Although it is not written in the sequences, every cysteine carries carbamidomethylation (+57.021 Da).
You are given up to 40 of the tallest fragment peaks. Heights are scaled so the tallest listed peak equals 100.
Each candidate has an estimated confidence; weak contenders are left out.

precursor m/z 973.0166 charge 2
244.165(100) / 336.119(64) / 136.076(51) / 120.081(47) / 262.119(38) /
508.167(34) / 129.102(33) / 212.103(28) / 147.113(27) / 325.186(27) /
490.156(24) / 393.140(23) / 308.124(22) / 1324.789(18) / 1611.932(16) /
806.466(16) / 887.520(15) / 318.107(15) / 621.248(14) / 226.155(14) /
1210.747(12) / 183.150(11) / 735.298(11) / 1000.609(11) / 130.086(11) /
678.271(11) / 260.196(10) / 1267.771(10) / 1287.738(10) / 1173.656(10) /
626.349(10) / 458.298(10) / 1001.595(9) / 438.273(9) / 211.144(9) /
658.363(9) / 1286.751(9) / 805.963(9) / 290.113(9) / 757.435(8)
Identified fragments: 147.11 -> y1; 244.17 -> y2; 458.30 -> y4; 887.52 -> y8; 1000.61 -> y9; 1210.75 -> y11; 1267.77 -> y12; 1324.79 -> y13; 336.12 -> b3; 393.14 -> b4; 508.17 -> b5; 621.25 -> b6; 678.27 -> b7; 735.30 -> b8; 129.10 -> y1-H2O; 130.09 -> y1-NH3; 226.16 -> y2-H2O; 318.11 -> b3-H2O; 490.16 -> b5-H2O; 308.12 -> a3; 183.15 -> int. PI-CO; 211.14 -> int. PI; 212.10 -> int. GGP; 325.19 -> int. LGGP; 136.08 -> Y immonium
Best match: [+27.9949]-GSYGDLGGPIITTQVTIPK (fairly high)
Chemical formula: C87H141N21O29; Monoisotopic mass: 1944.0204 Da; Error: -0.9 ppm; Bonds covered: 11 of 18; From protein: Heterogeneous nuclear ribonucleoprotein K (HNRNPK, P61978); Species: Homo sapiens; Measured neutral mass: 1944.019 Da

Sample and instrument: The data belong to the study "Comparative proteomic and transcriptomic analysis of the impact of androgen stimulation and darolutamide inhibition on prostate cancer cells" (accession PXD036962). The sample under study is from Homo sapiens. Experimental condition: strain: VCaP; material: prostate cancer cell line. Enzymatic digestion was performed using trypsin. Setup: Q Exactive Plus, HCD.